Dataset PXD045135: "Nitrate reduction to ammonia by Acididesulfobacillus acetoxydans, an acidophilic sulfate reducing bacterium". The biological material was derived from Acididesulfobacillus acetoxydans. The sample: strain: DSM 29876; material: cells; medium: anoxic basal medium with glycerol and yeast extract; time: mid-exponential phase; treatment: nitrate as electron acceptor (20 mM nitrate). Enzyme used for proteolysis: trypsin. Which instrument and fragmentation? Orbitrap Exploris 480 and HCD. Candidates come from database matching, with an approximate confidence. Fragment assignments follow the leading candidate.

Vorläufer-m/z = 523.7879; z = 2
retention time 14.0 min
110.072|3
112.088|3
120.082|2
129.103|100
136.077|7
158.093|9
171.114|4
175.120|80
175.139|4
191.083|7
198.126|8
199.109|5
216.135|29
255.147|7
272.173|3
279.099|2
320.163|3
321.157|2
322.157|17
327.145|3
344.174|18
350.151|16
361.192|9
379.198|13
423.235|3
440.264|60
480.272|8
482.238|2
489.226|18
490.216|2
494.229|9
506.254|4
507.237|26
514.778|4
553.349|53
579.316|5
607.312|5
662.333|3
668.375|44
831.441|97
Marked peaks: 175.120 is y1; 272.173 is y2; 440.264 is y4; 553.349 is y5; 668.375 is y6; 831.441 is y7; 480.272 is y8++; 216.135 is b2; 379.198 is b3; 494.229 is b4; 607.312 is b5; 158.093 is y1-NH3; 255.147 is y2-NH3; 423.235 is y4-NH3; 198.126 is b2-H2O; 199.109 is b2-NH3; 361.192 is b3-H2O; 344.174 is b6-NH3++; 579.316 is a5; 514.778 is parent-H2O++; 279.099 is internal YD; 112.088 is Imm-R-NH3; 136.077 is Imm-Y
Putative peptide: SKYDLPAPR
Match probability: 99%
Could also be: none
Chemical formula: C47H75N13O14 | Monoisotopic mass: 1045.5556 Da | Intensity explained: 69% | Bond coverage: 7 of 8 | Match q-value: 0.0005 | Taxon: Acididesulfobacillus acetoxydans | Observed mass: 1045.561 Da | Residues the ladder does not order: P6-A7